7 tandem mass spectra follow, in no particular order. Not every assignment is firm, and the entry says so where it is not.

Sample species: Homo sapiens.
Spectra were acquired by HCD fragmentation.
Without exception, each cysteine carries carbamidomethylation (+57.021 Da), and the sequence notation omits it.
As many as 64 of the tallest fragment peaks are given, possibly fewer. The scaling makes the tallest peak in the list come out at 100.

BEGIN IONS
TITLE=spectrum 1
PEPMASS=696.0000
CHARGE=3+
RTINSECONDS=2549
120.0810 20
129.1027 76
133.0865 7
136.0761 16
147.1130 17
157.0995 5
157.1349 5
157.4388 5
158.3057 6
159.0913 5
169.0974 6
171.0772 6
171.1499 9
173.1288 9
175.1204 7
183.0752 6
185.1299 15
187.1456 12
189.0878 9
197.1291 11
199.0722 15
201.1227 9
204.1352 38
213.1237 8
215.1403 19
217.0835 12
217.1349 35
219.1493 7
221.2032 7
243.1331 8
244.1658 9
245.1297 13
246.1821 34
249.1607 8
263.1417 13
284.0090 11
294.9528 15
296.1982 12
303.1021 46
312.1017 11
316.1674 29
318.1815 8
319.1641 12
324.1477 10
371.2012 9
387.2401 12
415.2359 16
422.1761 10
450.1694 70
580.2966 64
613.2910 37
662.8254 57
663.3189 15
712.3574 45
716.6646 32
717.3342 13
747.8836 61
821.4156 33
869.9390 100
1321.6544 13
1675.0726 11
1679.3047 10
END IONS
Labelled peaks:
- 147.1130: y1
- 204.1352: y2
- 319.1641: y3
- 613.2910: y11(2+)
- 662.8254: y12(2+)
- 712.3574: y13(2+)
- 747.8836: y14(2+)
- 821.4156: y15(2+)
- 869.9390: y16(2+)
- 580.2966: y16(3+)
- 217.0835: b2
- 129.1027: y1-18
- 199.0722: b2-18
- 189.0878: a2
- 316.1674: int(PFA)
- 318.1815: int(FAV)
- 415.2359: int(PFAV)
- 120.0810: imm F
- 136.0761: imm Y
Matches: {"ESMPFAVVGSDKEYQVN(+0.98)GK": 0.95}
Intensity explained: 53% | Backbone bonds with an ion: 10 of 18 | Order not shown by the fragments: E1-S2, G9-V16

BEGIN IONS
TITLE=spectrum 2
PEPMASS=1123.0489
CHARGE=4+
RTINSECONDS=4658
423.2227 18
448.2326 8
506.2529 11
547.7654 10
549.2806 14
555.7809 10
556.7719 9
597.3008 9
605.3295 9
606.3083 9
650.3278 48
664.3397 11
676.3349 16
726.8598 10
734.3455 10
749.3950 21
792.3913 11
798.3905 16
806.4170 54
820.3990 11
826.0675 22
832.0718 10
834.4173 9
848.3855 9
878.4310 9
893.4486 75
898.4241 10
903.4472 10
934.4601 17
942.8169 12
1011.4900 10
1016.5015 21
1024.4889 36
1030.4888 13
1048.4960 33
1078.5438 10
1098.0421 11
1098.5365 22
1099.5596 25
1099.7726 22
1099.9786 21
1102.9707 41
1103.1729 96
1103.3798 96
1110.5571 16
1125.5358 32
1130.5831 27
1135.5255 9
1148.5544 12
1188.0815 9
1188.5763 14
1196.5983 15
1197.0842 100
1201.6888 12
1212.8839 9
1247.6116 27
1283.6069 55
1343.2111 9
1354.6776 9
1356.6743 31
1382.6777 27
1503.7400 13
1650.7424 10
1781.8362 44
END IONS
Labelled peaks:
- 448.2326: y3
- 549.2806: y4
- 650.3278: y5
- 749.3950: y6
- 806.4170: y7
- 893.4486: y8
- 1024.4889: y9
- 1125.5358: y10
- 1283.6069: y12
- 1382.6777: y13
- 1016.5015: y19(2+)
- 1148.5544: y21(2+)
- 1197.0842: y22(2+)
- 798.3905: y22(3+)
- 1247.6116: y23(2+)
- 832.0718: y23(3+)
- 1354.6776: y25(2+)
- 903.4472: y25(3+)
- 1781.8362: b14
- 1098.5365: b28(3+)
- 1188.0815: y22-18(2+)
- 1188.5763: y22-17(2+)
Matches: {"(+42.01)-DNEALYDICFRTLKLTTPTYGDLNHLVSATMSGVTTCLR": 0.90}
Intensity explained: 46% | Backbone bonds with an ion: 16 of 38 | Order not shown by the fragments: D1-K14, L15-T16, T19-Y20, G21-L26, C37-R39

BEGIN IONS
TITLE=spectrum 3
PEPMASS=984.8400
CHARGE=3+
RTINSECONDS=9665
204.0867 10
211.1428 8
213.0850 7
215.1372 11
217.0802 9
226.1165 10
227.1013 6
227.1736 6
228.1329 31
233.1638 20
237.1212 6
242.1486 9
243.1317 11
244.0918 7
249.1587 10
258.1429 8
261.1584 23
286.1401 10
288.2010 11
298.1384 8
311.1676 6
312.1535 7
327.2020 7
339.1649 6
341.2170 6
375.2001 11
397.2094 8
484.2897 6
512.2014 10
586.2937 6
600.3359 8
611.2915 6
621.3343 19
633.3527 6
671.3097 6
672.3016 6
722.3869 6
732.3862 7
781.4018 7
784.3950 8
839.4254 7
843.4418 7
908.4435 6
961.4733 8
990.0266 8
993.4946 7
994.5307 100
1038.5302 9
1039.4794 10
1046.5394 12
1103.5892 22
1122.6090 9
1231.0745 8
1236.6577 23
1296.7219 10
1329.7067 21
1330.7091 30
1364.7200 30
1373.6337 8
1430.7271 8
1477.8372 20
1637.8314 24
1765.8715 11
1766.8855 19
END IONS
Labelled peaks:
- 288.2010: y2
- 621.3343: y5
- 311.1676: y5(2+)
- 784.3950: y6
- 994.5307: y8
- 1122.6090: y9
- 1236.6577: y10
- 1364.7200: y11
- 1477.8372: y12
- 1637.8314: y13
- 1766.8855: y14
- 990.0266: y16(2+)
- 1103.5892: y18(2+)
- 286.1401: b3
- 1038.5302: y17-17(2+)
- 512.2014: b5-17
- 258.1429: a3
- 211.1428: int(PL)
- 215.1372: int(LE-28)
- 228.1329: int(LN)
- 233.1638: int(FL-28)
- 242.1486: int(IQ)
- 243.1317: int(LE)
- 244.0918: int(EN)
- 261.1584: int(FL)
- 327.2020: int(NLV)
- 341.2170: int(LNL)
- 375.2001: int(FLN)
Matches: {"GDLENAFLNLVQ(+0.98)CIQNKPLYFADRL": 0.45, "GDLENAFLNLVQCIQNKPLYFADRL at M+1": 0.20, "GDLEN(+0.98)AFLNLVQCIQNKPLYFADRL": 0.15, "GDLENAFLN(+0.98)LVQCIQNKPLYFADRL": 0.15}

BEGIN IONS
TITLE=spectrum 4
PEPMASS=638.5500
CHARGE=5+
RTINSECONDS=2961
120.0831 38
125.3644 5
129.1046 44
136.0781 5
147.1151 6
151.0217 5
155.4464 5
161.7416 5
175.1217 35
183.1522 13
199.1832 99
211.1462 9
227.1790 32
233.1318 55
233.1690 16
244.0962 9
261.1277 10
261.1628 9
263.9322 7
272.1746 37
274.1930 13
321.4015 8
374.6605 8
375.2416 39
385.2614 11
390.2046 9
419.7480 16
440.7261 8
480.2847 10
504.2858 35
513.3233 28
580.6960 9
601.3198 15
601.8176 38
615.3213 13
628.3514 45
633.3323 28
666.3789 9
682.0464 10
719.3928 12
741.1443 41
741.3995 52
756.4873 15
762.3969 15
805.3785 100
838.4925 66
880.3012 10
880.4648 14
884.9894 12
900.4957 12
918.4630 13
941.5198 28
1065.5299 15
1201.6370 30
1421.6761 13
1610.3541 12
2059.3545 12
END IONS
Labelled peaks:
- 175.1217: y1
- 274.1930: y2
- 375.2416: y3
- 504.2858: y4
- 633.3323: y5
- 805.3785: y7
- 918.4630: y8
- 1065.5299: y9
- 1421.6761: y12
- 211.1462: b2
- 615.3213: y5-18
- 183.1522: a2
- 120.0831: imm F
- 136.0781: imm Y
Matches: {"IPIVYELNKELKPTKPMQFLGDEETVR at M+1": 0.60, "IPIVYELN(+0.98)KELKPTKPMQFLGDEETVR": 0.25}

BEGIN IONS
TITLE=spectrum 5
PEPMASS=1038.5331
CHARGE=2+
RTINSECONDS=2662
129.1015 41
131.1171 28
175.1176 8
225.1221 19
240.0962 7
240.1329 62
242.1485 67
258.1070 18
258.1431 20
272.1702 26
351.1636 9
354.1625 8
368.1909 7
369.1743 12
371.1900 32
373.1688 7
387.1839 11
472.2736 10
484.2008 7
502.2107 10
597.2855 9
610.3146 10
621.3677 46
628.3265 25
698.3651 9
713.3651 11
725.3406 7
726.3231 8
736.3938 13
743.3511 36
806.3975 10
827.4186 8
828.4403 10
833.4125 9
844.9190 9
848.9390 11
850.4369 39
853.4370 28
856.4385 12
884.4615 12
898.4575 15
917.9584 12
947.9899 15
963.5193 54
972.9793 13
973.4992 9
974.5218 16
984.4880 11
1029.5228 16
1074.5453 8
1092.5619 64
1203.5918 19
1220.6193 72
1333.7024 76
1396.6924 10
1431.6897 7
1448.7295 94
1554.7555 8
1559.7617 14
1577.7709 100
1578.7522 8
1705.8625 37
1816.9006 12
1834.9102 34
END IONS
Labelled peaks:
- 621.3677: y5
- 736.3938: y6
- 850.4369: y7
- 963.5193: y8
- 1092.5619: y9
- 1220.6193: y10
- 1333.7024: y11
- 1448.7295: y12
- 1577.7709: y13
- 1705.8625: y14
- 853.4370: y14(2+)
- 1834.9102: y15
- 917.9584: y15(2+)
- 242.1485: b2
- 371.1900: b3
- 628.3265: b5
- 743.3511: b6
- 856.4385: b7
- 984.4880: b8
- 806.3975: b13(2+)
- 898.4575: b15(2+)
- 947.9899: b16(2+)
- 833.4125: y7-17
- 1074.5453: y9-18
- 1203.5918: y10-17
- 1559.7617: y13-18
- 844.9190: y14-17(2+)
- 1816.9006: y15-18
- 972.9793: y16-18(2+)
- 225.1221: b2-17
- 354.1625: b3-17
- 610.3146: b5-18
- 725.3406: b6-18
- 726.3231: b6-17
- 828.4403: a7
- 1029.5228: prec-18(2+)
- 240.0962: int(QE-18)
- 240.1329: int(EK-18)
- 258.1070: int(QE)
- 258.1431: int(EK)
- 369.1743: int(EKE-18)
- 373.1688: int(KED)
- 387.1839: int(EKE)
- 502.2107: int(EKED)
Matches: {"LQEKEDLQELNDRLAVY": 0.99}
Intensity explained: 83% | Backbone bonds with an ion: 14 of 16 | Order not shown by the fragments: L1-Q2, L14-A15

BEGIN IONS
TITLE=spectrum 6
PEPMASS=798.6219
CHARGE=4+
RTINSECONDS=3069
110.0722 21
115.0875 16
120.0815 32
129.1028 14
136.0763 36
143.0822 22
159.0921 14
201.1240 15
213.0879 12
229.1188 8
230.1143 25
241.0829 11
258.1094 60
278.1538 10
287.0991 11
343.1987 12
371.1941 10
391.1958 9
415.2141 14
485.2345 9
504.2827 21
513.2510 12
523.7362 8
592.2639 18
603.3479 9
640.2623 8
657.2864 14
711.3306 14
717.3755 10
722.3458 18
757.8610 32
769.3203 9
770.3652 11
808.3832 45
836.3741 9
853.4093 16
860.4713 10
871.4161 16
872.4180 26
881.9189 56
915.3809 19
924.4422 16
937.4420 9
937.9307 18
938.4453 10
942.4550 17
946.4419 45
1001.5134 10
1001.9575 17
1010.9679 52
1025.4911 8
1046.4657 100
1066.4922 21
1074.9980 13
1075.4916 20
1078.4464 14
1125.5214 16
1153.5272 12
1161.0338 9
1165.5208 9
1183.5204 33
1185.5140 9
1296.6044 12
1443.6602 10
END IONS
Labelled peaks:
- 278.1538: y2
- 415.2141: y3
- 1046.4657: y8
- 523.7362: y8(2+)
- 1183.5204: y9
- 592.2639: y9(2+)
- 1296.6044: y10
- 1443.6602: y11
- 722.3458: y11(2+)
- 757.8610: y12(2+)
- 808.3832: y13(2+)
- 881.9189: y14(2+)
- 946.4419: y15(2+)
- 1010.9679: y16(2+)
- 129.1028: y1-18
- 1165.5208: y9-18
- 937.4420: y15-18(2+)
- 937.9307: y15-17(2+)
- 1001.9575: y16-18(2+)
- 201.1240: int(DL-28)
- 229.1188: int(DL)
- 287.0991: int(NGD)
- 769.3203: int(PEEFEH)
- 110.0722: imm H
- 120.0815: imm F
Matches: {"(+43.01)-ADLNGDLTATREEFTAFLHPEEFEHMK": 0.90}
Intensity explained: 50% | Backbone bonds with an ion: 11 of 26 | Order not shown by the fragments: A1-R11, P20-E24, M26-K27

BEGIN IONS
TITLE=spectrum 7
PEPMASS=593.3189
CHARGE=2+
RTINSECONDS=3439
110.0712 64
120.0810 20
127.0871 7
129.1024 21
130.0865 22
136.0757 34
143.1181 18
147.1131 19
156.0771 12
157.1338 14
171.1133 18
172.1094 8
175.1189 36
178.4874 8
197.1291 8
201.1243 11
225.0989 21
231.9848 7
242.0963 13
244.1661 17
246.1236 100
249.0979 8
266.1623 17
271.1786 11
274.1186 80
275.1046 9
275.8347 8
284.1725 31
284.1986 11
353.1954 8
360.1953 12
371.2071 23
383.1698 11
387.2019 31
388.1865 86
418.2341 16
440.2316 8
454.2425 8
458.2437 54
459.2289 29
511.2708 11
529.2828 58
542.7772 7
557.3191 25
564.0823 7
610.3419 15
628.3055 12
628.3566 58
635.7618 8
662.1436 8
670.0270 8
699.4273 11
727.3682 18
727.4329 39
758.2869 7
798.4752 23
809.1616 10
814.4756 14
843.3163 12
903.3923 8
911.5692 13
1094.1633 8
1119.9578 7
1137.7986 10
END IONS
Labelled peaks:
- 147.1131: y1
- 284.1725: y2
- 371.2071: y3
- 458.2437: y4
- 529.2828: y5
- 628.3566: y6
- 275.1046: b2
- 388.1865: b3
- 459.2289: b4
- 129.1024: y1-18
- 130.0865: y1-17
- 266.1623: y2-18
- 353.1954: y3-18
- 440.2316: y4-18
- 511.2708: y5-18
- 610.3419: y6-18
- 360.1953: a3
- 284.1986: int(LAV)
- 383.1698: int(ASSH)
- 110.0712: imm H
- 136.0757: imm Y
Matches: {"(-17.03)-QYLAVVASSHK": 0.99}
Intensity explained: 45% | Backbone bonds with an ion: 9 of 10 | Order not shown by the fragments: Q1-Y2